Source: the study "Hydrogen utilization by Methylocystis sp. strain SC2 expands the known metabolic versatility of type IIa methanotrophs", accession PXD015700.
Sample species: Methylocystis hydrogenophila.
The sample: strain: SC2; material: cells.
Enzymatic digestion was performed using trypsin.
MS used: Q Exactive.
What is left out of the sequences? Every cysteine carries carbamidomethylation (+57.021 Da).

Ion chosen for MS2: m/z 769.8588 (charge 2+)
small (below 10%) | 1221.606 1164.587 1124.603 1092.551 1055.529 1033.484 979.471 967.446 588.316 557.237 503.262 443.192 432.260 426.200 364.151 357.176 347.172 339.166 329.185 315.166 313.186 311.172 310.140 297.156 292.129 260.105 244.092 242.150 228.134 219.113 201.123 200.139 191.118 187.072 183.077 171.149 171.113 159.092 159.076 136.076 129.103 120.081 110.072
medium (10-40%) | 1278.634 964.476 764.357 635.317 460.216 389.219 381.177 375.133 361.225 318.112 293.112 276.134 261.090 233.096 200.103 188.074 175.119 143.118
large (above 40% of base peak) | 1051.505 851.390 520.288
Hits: {"MEGGISLSEDPTFR": 0.99}
Mods: none
Formula: C65H103N17O24S
Cleavages seen: 10 of 13
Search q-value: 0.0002
Stretches of unproven order: M1-E2, P11-F13
Peak assignments: {"120.081": "F immonium", "143.118": "int. GI-CO", "159.076": "int. EG-CO", "171.113": "int. GI", "175.119": "y1", "187.072": "int. EG", "201.123": "int. IS", "228.134": "int. GGI", "233.096": "a2", "244.092": "int. EGG", "261.090": "b2", "315.166": "int. GGIS", "318.112": "b3", "357.176": "int. EGGI", "375.133": "b4", "426.200": "y7 2+", "503.262": "y4-NH3", "520.288": "y4", "557.237": "b6-H2O", "635.317": "y5", "764.357": "y6", "851.390": "y7", "964.476": "y8", "1051.505": "y9", "1164.587": "y10", "1221.606": "y11", "1278.634": "y12"}